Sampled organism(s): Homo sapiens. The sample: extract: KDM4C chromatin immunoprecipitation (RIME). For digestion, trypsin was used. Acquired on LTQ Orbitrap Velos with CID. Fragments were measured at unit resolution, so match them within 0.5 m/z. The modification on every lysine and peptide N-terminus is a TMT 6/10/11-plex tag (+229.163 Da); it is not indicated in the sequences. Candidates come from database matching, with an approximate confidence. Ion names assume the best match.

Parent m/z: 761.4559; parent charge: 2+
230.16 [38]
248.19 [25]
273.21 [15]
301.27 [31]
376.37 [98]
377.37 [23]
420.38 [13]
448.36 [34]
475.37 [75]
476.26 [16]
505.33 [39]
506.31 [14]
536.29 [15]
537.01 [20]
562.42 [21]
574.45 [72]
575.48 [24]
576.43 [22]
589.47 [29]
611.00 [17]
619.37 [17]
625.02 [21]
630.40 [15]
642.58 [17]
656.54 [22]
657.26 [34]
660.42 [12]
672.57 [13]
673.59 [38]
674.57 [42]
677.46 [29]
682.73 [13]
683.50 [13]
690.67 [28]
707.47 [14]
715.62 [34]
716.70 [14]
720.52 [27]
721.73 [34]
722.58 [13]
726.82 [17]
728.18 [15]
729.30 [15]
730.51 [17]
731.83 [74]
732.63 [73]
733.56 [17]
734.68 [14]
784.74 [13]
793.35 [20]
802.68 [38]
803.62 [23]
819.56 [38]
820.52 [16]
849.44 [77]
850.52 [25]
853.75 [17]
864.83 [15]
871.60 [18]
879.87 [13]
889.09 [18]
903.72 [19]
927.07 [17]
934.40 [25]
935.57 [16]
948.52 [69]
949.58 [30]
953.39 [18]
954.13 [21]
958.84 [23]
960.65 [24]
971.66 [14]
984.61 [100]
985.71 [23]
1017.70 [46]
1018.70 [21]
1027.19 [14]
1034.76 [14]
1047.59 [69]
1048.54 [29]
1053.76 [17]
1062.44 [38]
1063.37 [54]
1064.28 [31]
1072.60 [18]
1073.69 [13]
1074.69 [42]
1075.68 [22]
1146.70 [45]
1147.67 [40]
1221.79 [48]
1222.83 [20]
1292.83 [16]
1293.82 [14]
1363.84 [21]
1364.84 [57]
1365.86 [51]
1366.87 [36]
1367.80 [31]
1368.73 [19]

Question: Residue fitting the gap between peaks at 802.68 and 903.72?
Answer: The two peaks differ by 101.04; this matches threonine (T), residue mass 101.05.

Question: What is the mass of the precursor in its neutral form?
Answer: Evaluating 2 × (m/z − 1.00728) gives 1520.897 Da.

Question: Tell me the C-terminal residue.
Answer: Lysine, written K.

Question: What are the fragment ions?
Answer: y1 +K at 376.37; y2 +V at 475.37; y3 +V at 574.45; y4 +V at 673.59; y5 +E at 802.68; y6 +T at 903.72; y7 +G at 960.65; y8 +G at 1017.70; y9 +G at 1074.69; y10 +F at 1221.79; b1 +A at 301.27; b2 +F at 448.36; b3 +G at 505.33; b4 +G at 562.42; b5 +G at 619.37; b6 +T at 720.52; b7 +E at 849.44; b8 +V at 948.52; b9 +V at 1047.59; b10 +V at 1146.70; y4-17 at 656.54; a1 at 273.21; a2 at 420.38; y1 iso1 at 377.37; y2 iso1 at 476.26; b3 iso1 at 506.31; y3 iso1 at 575.48; y5 iso1 at 803.62; b7 iso1 at 850.52; b8 iso1 at 949.58; y8 iso1 at 1018.70; b9 iso1 at 1048.54; y9 iso1 at 1075.68; b10 iso1 at 1147.67; y10 iso1 at 1222.83

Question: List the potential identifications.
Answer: AFGGGTEVVVK
Confidence: 0.99
Competing matches: n/a

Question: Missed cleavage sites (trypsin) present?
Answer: Zero missed sites.

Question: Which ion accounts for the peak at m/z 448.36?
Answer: m/z 448.36: b2, the first 2 residues (AF), charge 1+.

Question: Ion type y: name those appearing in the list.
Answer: y1, y2, y3, y4, y5, y6, y7, y8, y9 and y10.